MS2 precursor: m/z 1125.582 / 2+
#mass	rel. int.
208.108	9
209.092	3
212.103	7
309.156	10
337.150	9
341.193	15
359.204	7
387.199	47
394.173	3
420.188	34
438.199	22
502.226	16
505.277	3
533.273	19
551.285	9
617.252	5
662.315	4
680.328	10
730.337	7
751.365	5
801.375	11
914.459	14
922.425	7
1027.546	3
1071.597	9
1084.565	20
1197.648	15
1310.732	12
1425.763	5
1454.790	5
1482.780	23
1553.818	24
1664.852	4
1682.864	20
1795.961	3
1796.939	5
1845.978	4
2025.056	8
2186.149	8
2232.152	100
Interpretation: QPGATLEAGDILGILALDDPS(+27.99)R (highly likely)
Molecular formula: C97H160N26O35; Monoisotopic mass: 2249.1539 Da; Backbone bonds with an ion: 16 of 21; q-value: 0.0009; Protein match: Biotin carboxylase (SMACR_09567, A0A8S8ZG96); Position in protein: 745-766; Measured neutral mass: 2249.149 Da
Peaks accounted for: 387.199 y3 | 502.226 y4 | 617.252 y5 | 730.337 y6 | 801.375 y7 | 914.459 y8 | 1027.546 y9 | 1084.565 y10 | 1197.648 y11 | 1310.732 y12 | 1425.763 y13 | 1482.780 y14 | 1553.818 y15 | 1682.864 y16 | 1795.961 y17 | 2025.056 y20 | 1664.852 y16-H2O | 208.108 b2-H2O | 209.092 b2-NH3 | 337.150 b4-NH3 | 438.199 b5-NH3 | 551.285 b6-NH3 | 680.328 b7-NH3 | 751.365 b8-NH3 | 922.425 b10-H2O | 1845.978 b19-H2O

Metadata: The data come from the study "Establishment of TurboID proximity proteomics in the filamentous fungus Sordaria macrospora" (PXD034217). Biological source: Sordaria macrospora. Experimental condition: material: mycelium; medium: Sordaria Westergaard's medium with 50 nM biotin and 40 mg/L arginine; time: 4 days growth; treatment: biotin boost 10 µM, 30 min; extract: biotin affinity purification (Strep-Tactin). Protease: trypsin. Instrument | Q Exactive HF. The peak lists were processed by MaxQuant, which moves fragments of known charge to their 1+ m/z.